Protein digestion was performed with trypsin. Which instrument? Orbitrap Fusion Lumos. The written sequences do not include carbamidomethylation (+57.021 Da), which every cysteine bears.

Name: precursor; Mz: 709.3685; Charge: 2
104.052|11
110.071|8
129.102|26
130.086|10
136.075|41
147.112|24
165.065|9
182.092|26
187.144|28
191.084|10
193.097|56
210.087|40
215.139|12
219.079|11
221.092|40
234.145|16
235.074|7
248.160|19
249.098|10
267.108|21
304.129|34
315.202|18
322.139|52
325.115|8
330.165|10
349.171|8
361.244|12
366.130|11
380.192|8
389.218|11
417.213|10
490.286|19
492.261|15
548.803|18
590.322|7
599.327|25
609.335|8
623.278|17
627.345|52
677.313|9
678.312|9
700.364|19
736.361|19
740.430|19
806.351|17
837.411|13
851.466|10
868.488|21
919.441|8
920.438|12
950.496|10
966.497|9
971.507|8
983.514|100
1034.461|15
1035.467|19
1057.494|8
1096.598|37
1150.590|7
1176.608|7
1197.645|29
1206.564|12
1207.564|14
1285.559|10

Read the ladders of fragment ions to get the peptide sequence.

Converting the precursor at m/z 709.3685 (2+) to neutral mass gives 1416.722 Da.

y ladder (C-terminus first), start = water + proton (19.018):
y1 147.112: +128.094 = K
y2 248.160: +101.048 = T
y3 361.244: +113.084 = L/I
y4 490.286: +129.042 = E
y5 627.345: +137.059 = H
y6 740.430: +113.085 = L/I
y7 868.488: +128.058 = Q
y8 983.514: +115.026 = D
y9 1096.598: +113.084 = L/I
y10 1197.645: +101.047 = T
Last y -> MH+ (whole peptide): 220.08 = a gap consistent with G + Y

b ladder, read from the N-terminal end, beginning with a proton (1.007):
b2 221.092: +220.085 = a gap consistent with G + Y
b3 322.139: +101.047 = T
b? 678.312: +356.173 = a gap, left open
b? 1057.494: +379.182 = a gap, left open
Beyond the last b ion, up to the whole peptide (MH+, less water): 342.23 = a gap, left open

Partial sequence: (220.085 Da)TLDQLHELTK. L stands for leucine or isoleucine, which have the same mass.

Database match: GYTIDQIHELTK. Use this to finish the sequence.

220.085 Da is GY, whose residues add up to 220.085.
Peptide mass: 1416.725 Da (calculated).

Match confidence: high
Matched peaks: 983.514 y8, 193.097 a2, 627.345 y5, 322.139 b3, 136.075 immonium Y, 221.092 b2, 1096.598 y9, 304.129 b3-H2O, 1197.645 y10, 187.144 int. TI-CO, 129.102 y1-H2O, 599.327 y10++, 147.112 y1, 267.108 int. HE, 868.488 y7, 490.286 y4, 740.430 y6, 248.160 y2, 700.364 prec-H2O++, 548.803 y9++, 492.261 y8++, 361.244 y3, 215.139 int. TI, 851.466 y7-NH3, 417.213 b4-H2O, 130.086 y1-NH3, 330.165 int. TID, 249.098 int. HE-H2O, 678.312 b6, 110.071 immonium H, 380.192 int. IHE, 609.335 y5-H2O, 1057.494 b9, 590.322 y10-H2O++
Probably co-isolated: MSYDIENDVDSK (2+, m/z 708.30): 219.079 b2, 234.145 y2, 349.171 y3, 677.313 y6, 806.351 y7, 919.441 y8, 1034.461 y9